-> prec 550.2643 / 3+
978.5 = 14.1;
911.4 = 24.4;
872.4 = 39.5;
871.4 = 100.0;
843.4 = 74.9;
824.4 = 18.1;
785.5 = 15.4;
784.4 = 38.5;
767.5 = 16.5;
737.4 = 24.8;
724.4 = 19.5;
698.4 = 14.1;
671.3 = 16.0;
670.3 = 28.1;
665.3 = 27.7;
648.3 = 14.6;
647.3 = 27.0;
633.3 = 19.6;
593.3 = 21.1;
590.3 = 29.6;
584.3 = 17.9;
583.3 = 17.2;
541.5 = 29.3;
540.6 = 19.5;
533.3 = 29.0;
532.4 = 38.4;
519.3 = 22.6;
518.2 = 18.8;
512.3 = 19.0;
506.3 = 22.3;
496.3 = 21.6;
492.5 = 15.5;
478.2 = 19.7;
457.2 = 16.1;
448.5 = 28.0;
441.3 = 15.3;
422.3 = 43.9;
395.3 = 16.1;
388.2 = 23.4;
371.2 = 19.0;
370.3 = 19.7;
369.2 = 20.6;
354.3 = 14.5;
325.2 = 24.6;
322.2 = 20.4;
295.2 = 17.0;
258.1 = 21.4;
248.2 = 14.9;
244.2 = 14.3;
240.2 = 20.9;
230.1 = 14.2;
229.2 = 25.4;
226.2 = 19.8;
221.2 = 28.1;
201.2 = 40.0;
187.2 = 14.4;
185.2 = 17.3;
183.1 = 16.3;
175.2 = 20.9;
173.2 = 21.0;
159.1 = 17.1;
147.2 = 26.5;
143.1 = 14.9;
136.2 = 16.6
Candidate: QTSAYNISNSSTFTK [99%]
Modified residues: none; Molecular formula: C70H109N19O27; Calculated mass: 1647.7740 Da; From protein: Plexin-A1 (Plxna1, P70206); Measured neutral mass: 1647.771 Da; Residues whose order the peaks leave open: Q1-A4, Y5-N6
Matched peaks:
y1 147.2
y2 248.2
y3 395.3
y4 496.3
y5 583.3
y6 670.3
y7 784.4
y8 871.4
b4 388.2
b6 665.3
b6-H2O 647.3
immonium Y 136.2
y6 M+1 671.3
y7 M+1 785.5
y8 M+1 872.4

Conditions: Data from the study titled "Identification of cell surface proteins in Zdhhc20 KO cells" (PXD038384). The sample was taken from Mus musculus. Sample conditions: material: pancreatic cancer cells; genotype: wild type (parental); extract: cell surface biotinylation enrichment. Proteins were digested with trypsin. MS/MS on Orbitrap Fusion Lumos, fragmentation by HCD. Fragments were measured at unit resolution, so match them within 0.5 m/z.